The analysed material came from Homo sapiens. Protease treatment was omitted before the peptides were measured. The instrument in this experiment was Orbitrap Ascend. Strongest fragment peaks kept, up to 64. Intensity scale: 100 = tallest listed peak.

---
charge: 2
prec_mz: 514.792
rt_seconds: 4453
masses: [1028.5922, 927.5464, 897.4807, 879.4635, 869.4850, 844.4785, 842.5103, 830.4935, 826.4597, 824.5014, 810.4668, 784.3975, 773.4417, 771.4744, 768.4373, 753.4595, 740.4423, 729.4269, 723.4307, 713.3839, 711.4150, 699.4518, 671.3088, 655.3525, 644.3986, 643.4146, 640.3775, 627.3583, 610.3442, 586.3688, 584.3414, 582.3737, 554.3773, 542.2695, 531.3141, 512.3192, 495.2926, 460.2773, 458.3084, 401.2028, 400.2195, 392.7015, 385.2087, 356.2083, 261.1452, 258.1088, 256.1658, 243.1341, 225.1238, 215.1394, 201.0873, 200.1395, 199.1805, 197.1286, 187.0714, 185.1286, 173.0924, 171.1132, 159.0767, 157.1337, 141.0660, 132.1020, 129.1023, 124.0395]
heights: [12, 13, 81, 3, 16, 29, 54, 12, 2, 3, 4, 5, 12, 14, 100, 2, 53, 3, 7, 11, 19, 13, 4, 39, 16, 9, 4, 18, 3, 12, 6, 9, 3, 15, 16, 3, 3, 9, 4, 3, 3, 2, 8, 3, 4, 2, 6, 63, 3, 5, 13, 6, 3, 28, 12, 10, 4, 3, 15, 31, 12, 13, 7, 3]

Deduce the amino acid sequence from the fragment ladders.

A neutral mass of 1027.569 Da follows from the precursor at m/z 514.792 with charge 2+.

y series, reading in from the C-terminus, initial value water plus a proton (19.018):
y1 132.1020: +113.0842 = L/I
y2 261.1452: +129.0432 = E
y? 643.4146: +382.2694 = residues left unassigned
y? 771.4744: +128.0598 = Q
y? 842.5103: +71.0359 = A
Spacing between the final y ion and MH+: 186.07 = possibly W, or A + D, or E + G (order not shown)

Series: b; read from: N-terminus; start: a proton (1.007):
b? 187.0714: +186.0641 = possibly W, or A + D, or E + G (order not shown)
b? 258.1088: +71.0374 = A
b? 542.2695: +284.1607 = possibly Q + R (order not shown)
b? 655.3525: +113.0830 = L/I
b? 768.4373: +113.0848 = L/I
b? 897.4807: +129.0434 = E
Difference between MH+ less water and the last b ion: 113.09 = L/I

The complement of y 643.4146 lies 156.10 from b 542.2695: R

So far the sequence reads [gap 186.0641]AQRLLEL, with masses in place of the unread parts. Mass does not tell L from I, so L stands for either.

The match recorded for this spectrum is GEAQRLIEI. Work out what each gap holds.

The gap of 186.0641 is GE, calculated 186.064.
Whole peptide: calculated 1027.566 Da, measured 1027.569.

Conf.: high, 99%
Annotation:
| m/z | ion |
|---|---|
| 132.1020 | y_1 |
| 159.0767 | a_2 |
| 173.0924 | internal EA-CO |
| 187.0714 | b_2 |
| 201.0873 | internal EA |
| 243.1341 | y_2-H2O |
| 258.1088 | b_3 |
| 261.1452 | y_2 |
| 512.3192 | internal RLIE |
| 542.2695 | b_5 |
| 627.3583 | a_6 |
| 643.4146 | y_5 |
| 655.3525 | b_6 |
| 740.4423 | a_7 |
| 753.4595 | y_6-H2O |
| 768.4373 | b_7 |
| 771.4744 | y_6 |
| 824.5014 | y_7-H2O |
| 842.5103 | y_7 |
| 869.4850 | a_8 |
| 879.4635 | b_8-H2O |
| 897.4807 | b_8 |